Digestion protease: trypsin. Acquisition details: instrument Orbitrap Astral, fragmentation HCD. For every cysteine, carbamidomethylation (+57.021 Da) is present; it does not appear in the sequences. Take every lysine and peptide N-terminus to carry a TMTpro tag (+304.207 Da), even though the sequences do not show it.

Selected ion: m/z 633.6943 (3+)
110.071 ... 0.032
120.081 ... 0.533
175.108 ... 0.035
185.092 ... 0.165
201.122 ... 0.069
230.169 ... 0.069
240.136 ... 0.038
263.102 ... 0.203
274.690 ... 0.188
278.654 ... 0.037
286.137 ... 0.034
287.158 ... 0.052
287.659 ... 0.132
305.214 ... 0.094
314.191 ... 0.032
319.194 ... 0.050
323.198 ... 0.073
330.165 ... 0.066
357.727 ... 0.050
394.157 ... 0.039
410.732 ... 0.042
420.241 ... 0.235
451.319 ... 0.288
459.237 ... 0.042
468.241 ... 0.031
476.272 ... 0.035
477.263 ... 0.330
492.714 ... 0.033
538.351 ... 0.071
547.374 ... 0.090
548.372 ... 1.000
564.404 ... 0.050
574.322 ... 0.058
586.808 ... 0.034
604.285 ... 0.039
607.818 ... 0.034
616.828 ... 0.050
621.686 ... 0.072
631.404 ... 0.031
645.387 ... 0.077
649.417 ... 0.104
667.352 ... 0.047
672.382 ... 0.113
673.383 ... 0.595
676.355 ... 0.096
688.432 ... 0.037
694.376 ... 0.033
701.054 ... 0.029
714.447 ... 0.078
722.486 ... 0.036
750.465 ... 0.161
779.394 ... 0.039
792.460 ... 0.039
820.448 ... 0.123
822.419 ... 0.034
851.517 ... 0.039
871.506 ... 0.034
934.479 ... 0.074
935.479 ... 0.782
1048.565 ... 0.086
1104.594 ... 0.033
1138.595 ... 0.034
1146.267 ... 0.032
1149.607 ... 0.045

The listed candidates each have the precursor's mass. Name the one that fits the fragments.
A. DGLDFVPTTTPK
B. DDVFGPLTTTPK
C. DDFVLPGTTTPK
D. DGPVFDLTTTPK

Answer: D
Matched b and y ions: 10 for A, 10 for B, 9 for C and 14 for D.

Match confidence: 99%
Fragment ions:
* 548.372 = y2
* 935.479 = b6
* 673.383 = b4
* 120.081 = F immonium
* 477.263 = b2
* 451.319 = y1
* 420.241 = b1
* 263.102 = internal-FD
* 274.690 = y2^2+
* 750.465 = y4
* 820.448 = b5
* 649.417 = y3
* 305.214 = tag ion
* 1048.565 = b7
* 645.387 = a4
* 330.165 = internal-DLT
* 574.322 = b3
* 1149.607 = b8
* 851.517 = y5
* 792.460 = a5
* 631.404 = y3-H2O